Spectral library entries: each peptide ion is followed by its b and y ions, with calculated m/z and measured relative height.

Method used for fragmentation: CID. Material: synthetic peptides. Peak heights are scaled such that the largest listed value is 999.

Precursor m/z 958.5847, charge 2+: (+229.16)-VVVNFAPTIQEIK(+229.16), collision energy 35
329.2386 Th / 190 <b1>
376.2757 Th / 180 <y1>
428.3070 Th / 300 <b2>
489.3598 Th / 120 <y2>
527.3754 Th / 260 <b3>
618.4024 Th / 80 <y3>
641.4184 Th / 250 <b4>
746.4610 Th / 130 <y4>
788.4868 Th / 460 <b5>
859.5450 Th / 779 <y5>
1057.6455 Th / 999 <y7>
1128.6826 Th / 400 <y8>
1170.7084 Th / 50 <b9>
1275.7510 Th / 180 <y9>
1298.7670 Th / 40 <b10>
1389.7939 Th / 280 <y10>
1427.8096 Th / 80 <b11>
1488.8623 Th / 170 <y11>
1540.8937 Th / 70 <b12>
1587.9308 Th / 130 <y12>

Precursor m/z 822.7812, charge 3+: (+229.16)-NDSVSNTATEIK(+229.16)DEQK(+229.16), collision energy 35
344.2131 Th / 96 <b1>
376.2757 Th / 150 <y1>
459.2401 Th / 547 <b2>
504.3343 Th / 205 <y2>
546.2721 Th / 150 <b3>
553.3345 Th / 110 <y5 2+>
609.8765 Th / 287 <y6 2+>
633.3769 Th / 588 <y3>
645.3405 Th / 164 <b4>
674.3978 Th / 96 <y7 2+>
724.9217 Th / 150 <y8 2+>
732.3726 Th / 110 <b5>
748.4039 Th / 274 <y4>
760.4402 Th / 123 <y9 2+>
846.4155 Th / 137 <b6>
859.9699 Th / 164 <b12 2+>
867.9855 Th / 68 <y11 2+>
911.5015 Th / 137 <y12 2+>
917.4833 Th / 999 <b13 2+>
947.4631 Th / 82 <b7>
961.0358 Th / 68 <y13 2+>
982.0046 Th / 315 <b14 2+>
1004.5518 Th / 931 <y14 2+>
1018.5002 Th / 55 <b8>
1046.0339 Th / 137 <b15 2+>
1062.0652 Th / 123 <y15 2+>
1105.6617 Th / 137 <y5>
1119.5480 Th / 315 <b9>
1218.7458 Th / 68 <y6>
1248.5906 Th / 123 <b10>
1347.7885 Th / 27 <y7>
1361.6746 Th / 41 <b11>
1448.8361 Th / 41 <y8>
1519.8732 Th / 27 <y9>
1833.9595 Th / 14 <b13>

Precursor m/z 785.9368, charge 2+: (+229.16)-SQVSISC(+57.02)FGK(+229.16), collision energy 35
317.2022 Th / 140 <b1>
376.2757 Th / 130 <y1>
433.2972 Th / 220 <y2>
445.2608 Th / 529 <b2>
544.3292 Th / 430 <b3>
580.3656 Th / 280 <y3>
631.3613 Th / 539 <b4>
740.3962 Th / 440 <y4>
744.4453 Th / 480 <b5>
827.4283 Th / 969 <y5>
831.4774 Th / 220 <b6>
940.5123 Th / 380 <y6>
991.5080 Th / 120 <b7>
1027.5444 Th / 999 <y7>
1126.6128 Th / 320 <y8>
1138.5764 Th / 160 <b8>
1195.5979 Th / 120 <b9>
1254.6714 Th / 120 <y9>

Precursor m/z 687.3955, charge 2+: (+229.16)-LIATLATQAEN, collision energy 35
262.1034 Th / 33 <y2>
333.1405 Th / 100 <y3>
343.2543 Th / 50 <b1>
456.3383 Th / 200 <b2>
461.1991 Th / 67 <y4>
527.3754 Th / 200 <b3>
562.2467 Th / 250 <y5>
628.4232 Th / 200 <b4>
633.2839 Th / 200 <y6>
741.5072 Th / 666 <b5>
746.3679 Th / 50 <y7>
812.5443 Th / 999 <b6>
847.4156 Th / 50 <y8>
913.5920 Th / 433 <b7>
918.4527 Th / 67 <y9>
1031.5367 Th / 17 <y10>
1041.6505 Th / 450 <b8>
1112.6876 Th / 117 <b9>

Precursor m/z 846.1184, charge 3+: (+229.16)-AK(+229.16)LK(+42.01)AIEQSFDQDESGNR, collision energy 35
301.2073 Th / 30 <b1>
329.7362 Th / 70 <b2 2+>
346.1833 Th / 40 <y3>
386.2783 Th / 100 <b3 2+>
433.2154 Th / 250 <y4>
460.6888 Th / 10 <y8 2+>
471.3311 Th / 999 <b4 2+>
506.8496 Th / 699 <b5 2+>
562.2579 Th / 519 <y5>
563.3916 Th / 659 <b6 2+>
627.9129 Th / 799 <b7 2+>
641.7684 Th / 20 <y11 2+>
658.4652 Th / 100 <b2>
677.2849 Th / 150 <y6>
691.9422 Th / 719 <b8 2+>
735.4583 Th / 300 <b9 2+>
762.8317 Th / 10 <y13 2+>
771.5493 Th / 100 <b3>
798.3502 Th / 10 <y14 2+>
805.3435 Th / 559 <y7>
808.9924 Th / 60 <b10 2+>
866.5059 Th / 729 <b11 2+>
920.3704 Th / 350 <y8>
930.5352 Th / 250 <b12 2+>
939.9451 Th / 20 <y16 2+>
941.6548 Th / 190 <b4>
988.0486 Th / 959 <b13 2+>
1012.6919 Th / 210 <b5>
1052.5699 Th / 430 <b14 2+>
1067.4388 Th / 370 <y9>
1096.0859 Th / 50 <b15 2+>
1118.5740 Th / 50 <y17 2+>
1124.5967 Th / 50 <b16 2+>
1125.7760 Th / 210 <b6>
1154.4708 Th / 639 <y10>
1181.6182 Th / 180 <b17 2+>
1254.8186 Th / 150 <b7>
1282.5294 Th / 150 <y11>
1382.8772 Th / 50 <b8>
1411.5720 Th / 210 <y12>
1469.9092 Th / 10 <b9>
1524.6561 Th / 80 <y13>
1595.6932 Th / 80 <y14>
1765.7987 Th / 20 <y15>

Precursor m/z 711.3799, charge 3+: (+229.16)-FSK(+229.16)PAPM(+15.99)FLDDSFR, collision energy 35
409.2194 Th / 60 <y3>
411.2679 Th / 40 <b3 2+>
495.3128 Th / 70 <b5 2+>
524.2463 Th / 50 <y4>
690.8911 Th / 999 <b8 2+>
804.9467 Th / 30 <b10 2+>
862.4601 Th / 70 <b11 2+>
989.6184 Th / 30 <b5>

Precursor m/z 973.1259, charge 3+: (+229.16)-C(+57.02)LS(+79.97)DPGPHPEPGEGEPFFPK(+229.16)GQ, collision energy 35
390.2009 Th / 10 <b1>
658.4086 Th / 50 <y4>
700.2994 Th / 20 <b10 2+>
759.8931 Th / 40 <y12 2+>
785.3102 Th / 180 <b4>
805.4769 Th / 20 <y5>
841.8578 Th / 20 <b13 2+>
872.9408 Th / 50 <y14 2+>
934.8898 Th / 110 <b15 2+>
989.9966 Th / 20 <y16 2+>
1049.5981 Th / 100 <y7>
1067.0338 Th / 999 <y18 2+>
1124.5472 Th / 20 <y19 2+>
1130.4846 Th / 10 <b18 2+>
1173.4961 Th / 20 <b8>
1235.6622 Th / 30 <y9>
1518.7791 Th / 50 <y12>
1744.8744 Th / 20 <y14>

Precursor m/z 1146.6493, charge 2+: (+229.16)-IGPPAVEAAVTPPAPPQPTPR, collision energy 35
343.2543 Th / 70 <b1>
400.2757 Th / 70 <b2>
470.2722 Th / 60 <y4>
497.3285 Th / 20 <b3>
594.3813 Th / 10 <b4>
629.3511 Th / 40 <y12 2+>
665.4184 Th / 100 <b5>
695.3835 Th / 30 <y6>
764.4868 Th / 160 <b6>
764.9095 Th / 30 <y15 2+>
792.4363 Th / 480 <y7>
814.4437 Th / 30 <y16 2+>
849.9623 Th / 30 <y17 2+>
863.4734 Th / 20 <y8>
893.5294 Th / 270 <b7>
947.0151 Th / 190 <y19 2+>
960.5261 Th / 90 <y9>
964.5665 Th / 120 <b8>
975.5258 Th / 50 <y20 2+>
1035.6036 Th / 210 <b9>
1057.5789 Th / 999 <y10>
1134.6720 Th / 200 <b10>
1158.6266 Th / 220 <y11>
1235.7197 Th / 519 <b11>
1257.6949 Th / 130 <y12>
1328.7321 Th / 130 <y13>
1332.7725 Th / 20 <b12>
1399.7692 Th / 170 <y14>
1500.8623 Th / 220 <b14>
1528.8118 Th / 240 <y15>
1627.8802 Th / 100 <y16>
1698.9174 Th / 30 <y17>
1795.9701 Th / 50 <y18>
1823.0265 Th / 10 <b17>
1893.0228 Th / 100 <y19>
1920.0792 Th / 20 <b18>
1950.0443 Th / 220 <y20>

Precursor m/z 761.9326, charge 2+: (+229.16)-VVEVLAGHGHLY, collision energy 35
329.2386 Th / 50 <b1>
377.6852 Th / 20 <y7 2+>
428.3070 Th / 20 <b2>
432.2242 Th / 40 <y3>
489.2456 Th / 60 <y4>
517.8134 Th / 70 <b8 2+>
546.3242 Th / 130 <b9 2+>
548.2827 Th / 10 <y10 2+>
557.3496 Th / 70 <b3>
597.8170 Th / 40 <y11 2+>
614.8536 Th / 649 <b10 2+>
626.3045 Th / 40 <y5>
656.4180 Th / 110 <b4>
671.3956 Th / 999 <b11 2+>
683.3260 Th / 70 <y6>
754.3631 Th / 60 <y7>
769.5021 Th / 50 <b5>
840.5392 Th / 190 <b6>
867.4471 Th / 30 <y8>
897.5607 Th / 130 <b7>
966.5156 Th / 40 <y9>
1034.6196 Th / 110 <b8>
1091.6411 Th / 200 <b9>
1095.5582 Th / 10 <y10>
1194.6266 Th / 50 <y11>

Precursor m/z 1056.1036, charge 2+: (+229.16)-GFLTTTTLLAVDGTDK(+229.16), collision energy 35
376.2757 Th / 430 <y1>
434.2601 Th / 130 <b2>
491.3027 Th / 50 <y2>
547.3442 Th / 200 <b3>
592.3503 Th / 30 <y3>
631.3637 Th / 70 <y10 2+>
648.3918 Th / 190 <b4>
649.3718 Th / 999 <y4>
732.4114 Th / 20 <y12 2+>
749.4395 Th / 140 <b5>
764.3987 Th / 330 <y5>
850.4872 Th / 170 <b6>
863.4672 Th / 270 <y6>
913.0115 Th / 20 <y15 2+>
934.5043 Th / 589 <y7>
951.5349 Th / 240 <b7>
1064.6189 Th / 270 <b8>
1160.6724 Th / 180 <y9>
1177.7030 Th / 549 <b9>
1248.7401 Th / 400 <b10>
1261.7201 Th / 170 <y10>
1347.8085 Th / 210 <b11>
1362.7678 Th / 140 <y11>
1462.8354 Th / 529 <b12>
1463.8154 Th / 410 <y12>
1519.8569 Th / 20 <b13>
1564.8632 Th / 140 <y13>
1620.9047 Th / 20 <b14>
1677.9471 Th / 40 <y14>
1735.9315 Th / 190 <b15>
1825.0156 Th / 10 <y15>

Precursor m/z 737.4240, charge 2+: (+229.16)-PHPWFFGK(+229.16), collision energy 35
376.2757 Th / 40 <y1>
433.2972 Th / 100 <y2>
464.2819 Th / 549 <b2>
561.3347 Th / 20 <b3>
580.3656 Th / 150 <y3>
727.4340 Th / 130 <y4>
747.4139 Th / 40 <b4>
894.4824 Th / 70 <b5>
913.5134 Th / 80 <y5>
1010.5661 Th / 999 <y6>
1041.5508 Th / 60 <b6>
1098.5723 Th / 30 <b7>
1147.6250 Th / 50 <y7>

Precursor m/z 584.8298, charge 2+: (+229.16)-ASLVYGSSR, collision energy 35
175.1190 Th / 70 <y1>
262.1510 Th / 40 <y2>
301.2073 Th / 260 <b1>
349.1830 Th / 30 <y3>
388.2393 Th / 290 <b2>
406.2045 Th / 130 <y4>
501.3234 Th / 659 <b3>
569.2678 Th / 300 <y5>
600.3918 Th / 999 <b4>
668.3362 Th / 290 <y6>
763.4551 Th / 470 <b5>
781.4203 Th / 210 <y7>
820.4766 Th / 330 <b6>
868.4523 Th / 589 <y8>
907.5087 Th / 260 <b7>
994.5406 Th / 180 <b8>

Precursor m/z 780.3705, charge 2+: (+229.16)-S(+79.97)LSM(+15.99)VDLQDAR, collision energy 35
246.1561 Th / 440 <y2>
301.6665 Th / 10 <y5 2+>
361.1830 Th / 30 <y3>
397.1686 Th / 110 <b1>
489.2416 Th / 70 <y4>
510.2526 Th / 20 <b2>
582.2899 Th / 10 <y10 2+>
597.2847 Th / 20 <b3>
602.3256 Th / 999 <y5>
717.3526 Th / 240 <y6>
744.3201 Th / 60 <b4>
816.4210 Th / 110 <y7>
843.3885 Th / 120 <b5>
958.4154 Th / 549 <b6>
963.4564 Th / 70 <y8>
1050.4884 Th / 140 <y9>
1071.4995 Th / 70 <b7>
1163.5725 Th / 170 <y10>
1199.5581 Th / 90 <b8>
1314.5850 Th / 430 <b9>
1385.6221 Th / 30 <b10>